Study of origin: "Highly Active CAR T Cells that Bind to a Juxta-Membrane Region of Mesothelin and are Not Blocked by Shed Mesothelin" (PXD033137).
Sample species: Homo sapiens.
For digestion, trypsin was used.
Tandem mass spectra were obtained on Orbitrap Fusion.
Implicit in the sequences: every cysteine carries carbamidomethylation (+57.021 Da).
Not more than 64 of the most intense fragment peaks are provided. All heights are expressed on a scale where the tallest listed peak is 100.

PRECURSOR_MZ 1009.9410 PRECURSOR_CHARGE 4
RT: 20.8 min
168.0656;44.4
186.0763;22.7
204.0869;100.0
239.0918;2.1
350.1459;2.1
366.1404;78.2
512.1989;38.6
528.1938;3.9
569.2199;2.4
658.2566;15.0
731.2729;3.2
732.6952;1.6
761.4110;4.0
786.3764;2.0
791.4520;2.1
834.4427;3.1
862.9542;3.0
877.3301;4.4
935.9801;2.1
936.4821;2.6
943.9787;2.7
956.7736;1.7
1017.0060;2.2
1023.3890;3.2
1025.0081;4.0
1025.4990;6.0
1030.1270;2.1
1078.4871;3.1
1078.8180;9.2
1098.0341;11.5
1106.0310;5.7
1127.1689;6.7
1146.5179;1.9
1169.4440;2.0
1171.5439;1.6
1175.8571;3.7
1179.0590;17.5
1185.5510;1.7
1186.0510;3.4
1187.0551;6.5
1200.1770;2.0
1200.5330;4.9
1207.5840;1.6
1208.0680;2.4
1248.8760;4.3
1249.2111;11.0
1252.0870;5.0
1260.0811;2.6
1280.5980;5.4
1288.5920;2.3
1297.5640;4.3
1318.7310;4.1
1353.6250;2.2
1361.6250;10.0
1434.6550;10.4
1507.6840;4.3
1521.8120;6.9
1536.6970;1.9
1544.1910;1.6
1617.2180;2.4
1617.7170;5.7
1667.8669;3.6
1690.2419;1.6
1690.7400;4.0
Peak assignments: nothing assigned
Assignment: none found
Neutral mass: 4035.735 Da